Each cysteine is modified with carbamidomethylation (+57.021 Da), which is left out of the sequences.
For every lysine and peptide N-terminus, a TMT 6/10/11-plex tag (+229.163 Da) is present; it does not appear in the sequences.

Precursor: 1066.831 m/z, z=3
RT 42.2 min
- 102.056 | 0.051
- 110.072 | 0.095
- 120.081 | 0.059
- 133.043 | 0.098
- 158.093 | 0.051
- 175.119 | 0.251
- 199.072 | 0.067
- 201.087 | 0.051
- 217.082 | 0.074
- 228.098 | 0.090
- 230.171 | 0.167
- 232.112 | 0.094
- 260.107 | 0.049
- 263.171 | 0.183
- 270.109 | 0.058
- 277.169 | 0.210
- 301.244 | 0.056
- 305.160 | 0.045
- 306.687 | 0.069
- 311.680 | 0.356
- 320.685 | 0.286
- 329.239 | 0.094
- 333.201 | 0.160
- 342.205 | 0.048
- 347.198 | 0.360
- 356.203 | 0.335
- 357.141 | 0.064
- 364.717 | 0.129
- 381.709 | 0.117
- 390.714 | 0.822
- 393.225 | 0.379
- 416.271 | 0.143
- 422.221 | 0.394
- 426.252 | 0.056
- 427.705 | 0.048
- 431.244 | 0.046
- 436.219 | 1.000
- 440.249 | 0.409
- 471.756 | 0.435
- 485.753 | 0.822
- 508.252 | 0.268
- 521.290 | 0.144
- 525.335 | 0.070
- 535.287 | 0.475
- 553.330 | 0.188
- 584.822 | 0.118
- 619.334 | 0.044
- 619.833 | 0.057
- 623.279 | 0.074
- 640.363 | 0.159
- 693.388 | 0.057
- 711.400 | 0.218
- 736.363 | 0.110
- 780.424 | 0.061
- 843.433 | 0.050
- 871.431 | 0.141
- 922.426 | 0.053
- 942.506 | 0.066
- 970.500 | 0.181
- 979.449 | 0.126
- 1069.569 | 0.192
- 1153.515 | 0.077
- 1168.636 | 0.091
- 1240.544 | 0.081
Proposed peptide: VSHSACVVVSGTESEAESSSGGELDDAFR
Confidence in the match: firm, 99%
Could also be: none in contention
Modifications: only the fixed ones | Backbone bonds with an ion: 18 of 28 | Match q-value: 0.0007 | Residues whose order the peaks leave open: S10-E17, G22-E23, A27-F28
Explained peaks:
b6++	436.219
b7++	485.753
b8++	535.287
y3	393.225
b5-H2O++	347.198
b4-H2O++	311.680
b5++	356.203
b4++	320.685
y4	508.252
y1	175.119
b5	711.400
b3++	277.169
b8	1069.569
b3	553.330
b7	970.500
whole tag	230.171
b4	640.363
b2	416.271
b6	871.431
y9	979.449
b9++	584.822
y6	736.363
immonium C(cam)	133.043
immonium H	110.072
b1	329.239
internal-CV-CO	232.112
b9	1168.636
y12	1240.544
y11	1153.515
y5	623.279
internal-ES	217.082
a3	525.335
internal-ES-H2O	199.072
a7	942.506
immonium F	120.081
b10-H2O++ 13C	619.833
b5-H2O	693.388
a1	301.244
y8	922.426
internal-EA	201.087
immonium E	102.056
y1-NH3	158.093
a6	843.433
internal-CV	260.107
y2-NH3	305.160
b10-H2O++	619.334

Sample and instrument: Biological source: Mus musculus. Sample conditions: strain: C57BL/6 background; material: tibialis anterior muscle; health: mixed: healthy and Duchenne muscular dystrophy models; time: 80 weeks of age; multiplexed genotypes: wild type, mdx, mdx52 (3 mice each); fraction: IEF fraction 27. Digestion of the proteins employed trypsin. Instrument and fragmentation method: Q Exactive, HCD.